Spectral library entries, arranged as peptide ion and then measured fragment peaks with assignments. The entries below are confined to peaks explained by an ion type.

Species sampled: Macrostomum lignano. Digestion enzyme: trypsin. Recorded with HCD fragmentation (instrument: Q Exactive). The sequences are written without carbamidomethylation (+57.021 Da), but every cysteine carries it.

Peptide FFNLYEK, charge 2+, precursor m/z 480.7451
* 120.081=100 [immonium F]
* 267.149=11 [a2]
* 129.102=9 [y1-H2O]
* 136.076=8 [immonium Y]
* 200.140=7 [int NL-CO]
* 147.113=6 [y1]
* 262.119=5 [int FN]
* 258.145=5 [y2-H2O]
* 439.219=5 [y3]
* 228.135=4 [int NL]
* 130.087=3 [y1-NH3]
* 666.345=3 [y5]
* 276.155=3 [y2]
* 391.199=3 [int NLY]
* 375.202=3 [int FNL]
* 813.414=2 [y6]
* 552.301=2 [y4]
* 293.112=2 [int YE]
* 265.117=1 [int YE-CO]
Est. probability: 99%

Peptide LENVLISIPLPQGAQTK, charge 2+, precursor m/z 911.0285
* 729.390=100 [y7]
* 939.528=92 [y9]
* 357.177=58 [b3]
* 456.246=40 [b4]
* 243.134=34 [b2]
* 343.161=30 [int ENV]
* 428.251=28 [a4]
* 129.103=25 [y1-H2O]
* 186.124=24 [int NV-CO]
* 1139.645=21 [y11]
* 327.203=19 [int NVL]
* 569.330=19 [b5]
* 504.279=18 [y5]
* 214.119=17 [int NV]
* 201.124=13 [int IS]
* 186.088=13 [int QG]
* 227.176=11 [int LI]
* 482.236=11 [int PQGAQ]
* 244.093=11 [int EN]
* 226.119=10 [int PQ]
* 1252.728=10 [y12]
* 215.139=10 [a2]
* 354.177=10 [int PQGA]
* 1052.612=9 [y10]
* 325.151=9 [int ENV-H2O]
* 101.072=9 [immonium Q]
* 541.336=9 [a5]
* 439.217=8 [b4-NH3]
* 711.377=8 [y7-H2O]
* 712.367=8 [y7-NH3]
* 552.302=7 [b5-NH3]
* 199.181=7 [int LI-CO]
* 211.145=7 [int IP]
* 213.161=7 [int VL]
* 102.056=7 [immonium E]
* 183.150=7 [int IP-CO]
* 183.113=7 [int IS-H2O]
* 438.233=6 [b4-H2O]
* 173.128=6 [int IS-CO]
* 447.255=6 [y4]
* 440.286=5 [int NVLI]
* 842.470=5 [y8]
* 751.433=5 [b7-H2O]
* 376.218=5 [y3]
* 564.312=5 [int PLPQGA]
* 682.413=5 [b6]
* 583.283=5 [int PQGAQT]
* 1365.800=5 [y13]
* 358.208=5 [y3-H2O]
* 283.140=5 [int PQG]
* 147.112=4 [y1]
* 436.255=4 [int PLPQ]
* 921.513=4 [y9-H2O]
* 130.086=4 [y1-NH3]
* 359.192=4 [y3-NH3]
Est. probability: 99%